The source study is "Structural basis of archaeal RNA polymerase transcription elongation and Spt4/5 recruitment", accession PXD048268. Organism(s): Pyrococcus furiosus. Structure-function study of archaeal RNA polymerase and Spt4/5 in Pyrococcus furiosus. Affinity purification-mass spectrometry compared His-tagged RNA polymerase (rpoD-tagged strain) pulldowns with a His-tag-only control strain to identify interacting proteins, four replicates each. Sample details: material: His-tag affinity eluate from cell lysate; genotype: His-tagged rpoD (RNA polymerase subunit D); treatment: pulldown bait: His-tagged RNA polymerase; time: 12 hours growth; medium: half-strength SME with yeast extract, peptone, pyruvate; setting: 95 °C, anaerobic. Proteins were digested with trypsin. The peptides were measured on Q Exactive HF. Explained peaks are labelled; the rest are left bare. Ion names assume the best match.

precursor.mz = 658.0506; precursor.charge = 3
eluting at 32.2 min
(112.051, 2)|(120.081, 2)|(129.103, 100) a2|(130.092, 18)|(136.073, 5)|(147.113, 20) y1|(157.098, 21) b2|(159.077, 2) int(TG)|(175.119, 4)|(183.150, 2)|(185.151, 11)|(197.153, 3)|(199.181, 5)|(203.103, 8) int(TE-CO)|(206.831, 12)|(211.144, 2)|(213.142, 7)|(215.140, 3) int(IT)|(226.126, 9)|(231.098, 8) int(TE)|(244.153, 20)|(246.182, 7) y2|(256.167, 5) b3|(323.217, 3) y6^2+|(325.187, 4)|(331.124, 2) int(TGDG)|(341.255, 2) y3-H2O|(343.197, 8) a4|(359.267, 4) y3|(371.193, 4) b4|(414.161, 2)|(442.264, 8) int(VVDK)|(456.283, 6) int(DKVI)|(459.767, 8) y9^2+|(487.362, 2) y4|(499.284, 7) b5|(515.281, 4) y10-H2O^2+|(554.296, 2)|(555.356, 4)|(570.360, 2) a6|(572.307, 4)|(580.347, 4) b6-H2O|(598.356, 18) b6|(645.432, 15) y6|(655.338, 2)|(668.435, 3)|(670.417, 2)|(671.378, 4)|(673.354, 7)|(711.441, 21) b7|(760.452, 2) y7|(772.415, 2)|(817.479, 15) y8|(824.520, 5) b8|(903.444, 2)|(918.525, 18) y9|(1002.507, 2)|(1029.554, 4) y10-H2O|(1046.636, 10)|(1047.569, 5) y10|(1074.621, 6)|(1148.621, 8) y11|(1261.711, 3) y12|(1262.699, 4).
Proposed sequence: GVVDKVIITETGDGTKLVK, 99%
Matched intensity: 69%
Backbone bonds with an ion: 16 of 18
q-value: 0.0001
From protein: DNA-directed RNA polymerase subunit beta (PF1564, Q8U0M3)
Protein positions: 843-861
Species: Pyrococcus furiosus
Measured neutral mass: 1971.130 Da
Stretches of unproven order: G1-V2, G14-T15